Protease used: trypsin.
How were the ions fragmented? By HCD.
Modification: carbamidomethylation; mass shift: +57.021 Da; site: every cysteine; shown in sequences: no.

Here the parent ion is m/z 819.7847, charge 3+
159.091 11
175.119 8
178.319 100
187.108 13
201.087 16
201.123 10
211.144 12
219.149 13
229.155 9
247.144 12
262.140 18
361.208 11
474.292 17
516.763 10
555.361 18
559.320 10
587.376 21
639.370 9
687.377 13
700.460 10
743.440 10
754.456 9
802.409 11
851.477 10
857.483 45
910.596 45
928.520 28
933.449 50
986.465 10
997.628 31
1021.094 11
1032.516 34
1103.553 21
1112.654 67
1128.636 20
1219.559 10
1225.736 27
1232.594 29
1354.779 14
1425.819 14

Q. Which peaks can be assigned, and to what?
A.
262.14 y2 +DK
361.21 y3 +V
474.29 y4 +L
587.38 y5 +L
700.46 y6 +I
910.60 y8 +PL
997.63 y9 +S
1112.65 y10 +D
1225.74 y11 +L
1354.78 y12 +E
1425.82 y13 +A
247.14 b2 +FV
802.41 b7
933.45 b8 +M
1032.52 b9 +V
516.76 b9^2
1103.55 b10 +A
1232.59 b11 +E
219.15 a2
201.09 int AE
211.14 int PL

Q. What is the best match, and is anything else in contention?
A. FVNKPDTMVAELDSPLILLVDK
Assignment confidence: secure
Other candidates: none